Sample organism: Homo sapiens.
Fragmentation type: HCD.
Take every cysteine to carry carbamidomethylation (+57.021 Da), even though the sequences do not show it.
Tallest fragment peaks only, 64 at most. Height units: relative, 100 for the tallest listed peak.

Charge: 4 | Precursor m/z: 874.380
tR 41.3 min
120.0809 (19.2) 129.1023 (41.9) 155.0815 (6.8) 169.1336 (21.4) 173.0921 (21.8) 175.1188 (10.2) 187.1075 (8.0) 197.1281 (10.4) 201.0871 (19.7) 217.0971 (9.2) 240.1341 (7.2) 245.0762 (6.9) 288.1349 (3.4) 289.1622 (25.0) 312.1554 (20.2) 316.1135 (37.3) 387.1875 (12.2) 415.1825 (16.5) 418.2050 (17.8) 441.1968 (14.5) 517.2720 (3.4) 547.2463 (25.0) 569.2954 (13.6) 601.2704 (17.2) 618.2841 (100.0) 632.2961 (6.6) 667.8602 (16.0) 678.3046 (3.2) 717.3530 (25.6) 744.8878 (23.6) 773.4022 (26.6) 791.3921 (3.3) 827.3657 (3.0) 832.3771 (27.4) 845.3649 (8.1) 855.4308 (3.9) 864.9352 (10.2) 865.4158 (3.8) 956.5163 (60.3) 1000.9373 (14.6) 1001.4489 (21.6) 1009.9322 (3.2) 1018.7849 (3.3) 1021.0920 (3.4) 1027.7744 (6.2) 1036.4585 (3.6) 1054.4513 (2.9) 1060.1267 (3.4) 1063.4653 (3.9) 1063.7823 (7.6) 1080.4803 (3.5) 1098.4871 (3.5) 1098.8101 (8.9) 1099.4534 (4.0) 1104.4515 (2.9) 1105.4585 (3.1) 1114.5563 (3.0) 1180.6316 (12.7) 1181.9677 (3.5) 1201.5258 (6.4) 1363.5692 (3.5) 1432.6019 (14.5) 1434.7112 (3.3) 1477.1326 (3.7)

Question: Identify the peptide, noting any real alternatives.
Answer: EDVKPEECAMFSAPVDEKPGGEEMDVAEENR, 0.99

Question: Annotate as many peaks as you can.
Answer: 120.0809 F immonium; 175.1188 y1; 245.0762 b2; 289.1622 y2; 312.1554 int(PVD); 316.1135 int(GEE); 415.1825 int(DVAE); 418.2050 y3; 441.1968 int(PVDE); 547.2463 y4; 569.2954 b5; 618.2841 y5; 717.3530 y6; 827.3657 b7; 832.3771 y7; 845.3649 y15 2+; 1000.9373 y18 2+; 1036.4585 y19 2+; 1080.4803 b19 2+; 1432.6019 y13

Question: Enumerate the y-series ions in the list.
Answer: y1, y2, y3, y4, y5, y6, y7, y13, y15, y18 and y19.

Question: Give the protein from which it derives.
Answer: Testis-specific Y-encoded-like protein 6 (TSPYL6, Q8N831), residues 148 to 178.

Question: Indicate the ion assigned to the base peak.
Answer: The signal at m/z 618.2841 corresponds to y5, namely the last 5 residues (AEENR), charge 1+.

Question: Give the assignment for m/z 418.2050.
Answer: Ion y3 is the peak at m/z 418.2050: the last 3 residues (ENR), charge 1+.